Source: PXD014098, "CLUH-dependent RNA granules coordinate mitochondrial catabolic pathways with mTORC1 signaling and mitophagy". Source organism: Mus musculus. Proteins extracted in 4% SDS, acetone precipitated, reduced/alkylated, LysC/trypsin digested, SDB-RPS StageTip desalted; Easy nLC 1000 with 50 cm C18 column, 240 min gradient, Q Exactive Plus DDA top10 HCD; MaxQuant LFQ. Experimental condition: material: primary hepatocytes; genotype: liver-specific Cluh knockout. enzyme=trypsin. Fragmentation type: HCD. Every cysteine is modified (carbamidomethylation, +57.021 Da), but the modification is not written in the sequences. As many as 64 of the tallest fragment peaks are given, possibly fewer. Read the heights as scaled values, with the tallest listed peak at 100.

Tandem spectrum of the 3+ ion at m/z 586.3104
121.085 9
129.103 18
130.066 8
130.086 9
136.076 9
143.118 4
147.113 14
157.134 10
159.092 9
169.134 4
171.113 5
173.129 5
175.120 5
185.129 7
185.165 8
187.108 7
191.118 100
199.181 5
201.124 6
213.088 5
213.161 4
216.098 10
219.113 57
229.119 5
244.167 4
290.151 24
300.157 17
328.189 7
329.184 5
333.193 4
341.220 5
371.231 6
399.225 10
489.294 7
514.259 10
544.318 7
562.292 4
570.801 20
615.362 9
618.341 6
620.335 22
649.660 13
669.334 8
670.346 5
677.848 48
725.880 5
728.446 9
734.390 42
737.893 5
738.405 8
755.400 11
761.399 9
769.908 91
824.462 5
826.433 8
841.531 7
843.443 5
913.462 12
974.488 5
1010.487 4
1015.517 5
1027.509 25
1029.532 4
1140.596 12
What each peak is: 147.113 (y1), 333.193 (y2), 489.294 (y3), 618.341 (y4), 755.400 (y5), 826.433 (y6), 913.462 (y7), 1027.509 (y8), 514.259 (y8^2+), 1140.596 (y9), 570.801 (y9^2+), 620.335 (y10^2+), 677.848 (y11^2+), 734.390 (y12^2+), 769.908 (y13^2+), 843.443 (y14^2+), 219.113 (b2), 290.151 (b3), 129.103 (y1-H2O), 130.086 (y1-NH3), 1010.487 (y8-NH3), 562.292 (y9-NH3^2+), 669.334 (y11-NH3^2+), 725.880 (y12-NH3^2+), 761.399 (y13-NH3^2+), 191.118 (a2), 157.134 (int. AL-CO), 185.129 (int. AL), 185.165 (int. VI-CO), 201.124 (int. LD-CO), 213.161 (int. VI), 229.119 (int. LD), 300.157 (int. ALD), 328.189 (int. LDV), 399.225 (int. ALDV), 159.092 (immonium W)
Match: AFALDVINSAHERWK 99%
Precursor mass error: +2.1 ppm | Intensity explained: 79% | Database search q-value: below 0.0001 | Source protein: Inorganic pyrophosphatase 2, mitochondrial (Ppa2, Q91VM9) | Species: Mus musculus | Order taken from the database: none